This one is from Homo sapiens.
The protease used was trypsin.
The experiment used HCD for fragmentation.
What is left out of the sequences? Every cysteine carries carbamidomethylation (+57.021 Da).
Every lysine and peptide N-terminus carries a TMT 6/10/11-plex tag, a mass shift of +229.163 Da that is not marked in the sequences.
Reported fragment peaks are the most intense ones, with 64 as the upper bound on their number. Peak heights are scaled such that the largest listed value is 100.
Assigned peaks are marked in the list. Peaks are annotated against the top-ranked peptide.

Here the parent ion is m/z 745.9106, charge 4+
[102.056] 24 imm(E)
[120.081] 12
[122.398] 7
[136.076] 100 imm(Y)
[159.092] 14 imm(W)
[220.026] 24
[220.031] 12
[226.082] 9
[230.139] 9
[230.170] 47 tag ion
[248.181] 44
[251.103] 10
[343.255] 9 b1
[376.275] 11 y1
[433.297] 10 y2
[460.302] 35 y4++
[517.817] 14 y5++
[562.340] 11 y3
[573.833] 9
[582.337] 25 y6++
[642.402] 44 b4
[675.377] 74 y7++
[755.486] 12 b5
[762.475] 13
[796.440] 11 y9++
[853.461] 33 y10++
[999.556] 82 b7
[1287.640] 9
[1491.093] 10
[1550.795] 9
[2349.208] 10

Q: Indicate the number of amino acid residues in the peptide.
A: Number of residues: 19.

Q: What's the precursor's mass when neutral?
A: It is 2979.613 Da, since (m/z − 1.00728) × 4 gives that value.

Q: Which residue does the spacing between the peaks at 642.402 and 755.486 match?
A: The gap equals 113.084 and corresponds to leucine or isoleucine (L/I), which has a residue mass of 113.084.

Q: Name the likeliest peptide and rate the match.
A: ILADLEDYLNELWEDKEGK 99%

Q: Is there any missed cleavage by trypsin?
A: No cut occurred after K16, so the count is 1.